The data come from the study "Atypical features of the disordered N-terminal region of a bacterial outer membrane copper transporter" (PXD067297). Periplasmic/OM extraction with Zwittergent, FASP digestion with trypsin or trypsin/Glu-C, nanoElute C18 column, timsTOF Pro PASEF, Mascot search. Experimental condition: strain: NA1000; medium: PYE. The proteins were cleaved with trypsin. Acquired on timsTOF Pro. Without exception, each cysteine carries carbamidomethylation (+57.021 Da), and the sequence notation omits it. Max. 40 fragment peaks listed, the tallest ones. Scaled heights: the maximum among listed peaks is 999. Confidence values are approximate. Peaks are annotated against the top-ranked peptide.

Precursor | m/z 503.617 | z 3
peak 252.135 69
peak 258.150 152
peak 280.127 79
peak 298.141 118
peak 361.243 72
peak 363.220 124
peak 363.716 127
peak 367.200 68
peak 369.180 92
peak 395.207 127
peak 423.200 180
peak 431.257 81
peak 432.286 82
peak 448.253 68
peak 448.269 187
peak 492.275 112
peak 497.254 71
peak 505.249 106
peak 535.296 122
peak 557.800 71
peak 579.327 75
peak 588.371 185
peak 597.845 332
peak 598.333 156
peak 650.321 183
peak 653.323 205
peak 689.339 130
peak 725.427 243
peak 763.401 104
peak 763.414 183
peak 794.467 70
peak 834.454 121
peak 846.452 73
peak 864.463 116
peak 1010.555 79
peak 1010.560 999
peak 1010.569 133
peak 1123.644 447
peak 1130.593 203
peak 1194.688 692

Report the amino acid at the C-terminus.
That is lysine (K).

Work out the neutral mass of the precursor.
Using (m/z − 1.00728) × 3, the mass is 1507.829 Da.

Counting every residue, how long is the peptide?
15 residues long.

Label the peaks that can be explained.
361.24: y3 +LTK; 432.29: y4 +A; 588.37: y6 +GV; 725.43: y7 +H; 363.22: y7++; 448.27: y9++ +GI; 1010.56: y10 +N[Deamidated]; 1123.64: y11 +I; 1194.69: y12 +A; 597.85: y12++; 298.14: b3-NH3; 369.18: b4-NH3; 653.32: b7-H2O; 1130.59: b12-H2O; 423.20: int. N[Deamidated]GIH

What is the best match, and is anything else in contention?
QSVAIN[Deamidated]GIHGVALTK
Confidence: almost certain, 99%

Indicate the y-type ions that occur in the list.
y3, y4, y6, y7, y9, y10, y11 and y12.

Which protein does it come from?
Adenylosuccinate synthetase (purA, B8H3C9), residues 315 to 329.

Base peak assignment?
m/z 1010.560 is due to y10, that is, the last 10 residues (NGIHGVALTK), charge 1+.